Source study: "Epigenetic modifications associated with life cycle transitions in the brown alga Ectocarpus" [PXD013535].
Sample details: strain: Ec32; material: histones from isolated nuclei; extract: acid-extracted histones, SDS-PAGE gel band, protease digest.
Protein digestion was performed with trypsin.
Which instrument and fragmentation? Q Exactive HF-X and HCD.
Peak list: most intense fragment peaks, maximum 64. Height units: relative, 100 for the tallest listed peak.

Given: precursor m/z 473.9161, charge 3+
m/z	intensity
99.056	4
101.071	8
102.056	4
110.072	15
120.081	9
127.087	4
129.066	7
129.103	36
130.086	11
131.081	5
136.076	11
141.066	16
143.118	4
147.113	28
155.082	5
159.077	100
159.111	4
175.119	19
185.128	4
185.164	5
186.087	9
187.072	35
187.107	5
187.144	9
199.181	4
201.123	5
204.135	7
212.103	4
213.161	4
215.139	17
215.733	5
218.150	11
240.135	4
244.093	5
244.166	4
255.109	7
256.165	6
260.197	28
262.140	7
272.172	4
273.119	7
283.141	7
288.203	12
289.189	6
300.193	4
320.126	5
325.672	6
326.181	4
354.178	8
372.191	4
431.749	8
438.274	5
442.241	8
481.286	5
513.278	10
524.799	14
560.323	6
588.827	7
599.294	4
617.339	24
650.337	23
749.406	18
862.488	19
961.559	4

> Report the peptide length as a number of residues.
Number of residues: 15.

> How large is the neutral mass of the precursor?
Computed: 1418.726 Da. Method: (m/z − 1.00728) × 3.

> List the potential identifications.
DAGGASVLVHASHAK, probability 0.99

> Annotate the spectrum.
a2 159.077
y1-H2O 129.103
b2 187.072
y1 147.113
y13++ 617.339
y6 650.337
y8 862.488
y7 749.406
immonium H 110.072
y10++ 524.799
y2 218.150
y1-NH3 130.086
y5 513.278
internal AGG 186.087
y8++ 431.749
y4 442.241
internal AG-CO 101.071
internal GGAS 273.119
internal AG 129.066
y12++ 588.827
y6++ 325.672
y11++ 560.323
b3 244.093
y2-NH3 201.123
internal SV 187.107
internal VL-CO 185.164
y9++ 481.286
internal VL 213.161
internal SV-CO 159.111
internal SVL 300.193
y9 961.559

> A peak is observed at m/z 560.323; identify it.
Assignment for m/z 560.323: y11++, i.e. the last 11 residues (ASVLVHASHAK), charge 2+.

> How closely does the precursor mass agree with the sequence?
Error -0.1 ppm vs. calculated m/z 473.9162.

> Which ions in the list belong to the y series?
y1, y2, y4, y5, y6, y7, y8, y9, y10, y11, y12 and y13.

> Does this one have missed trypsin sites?
No site was missed.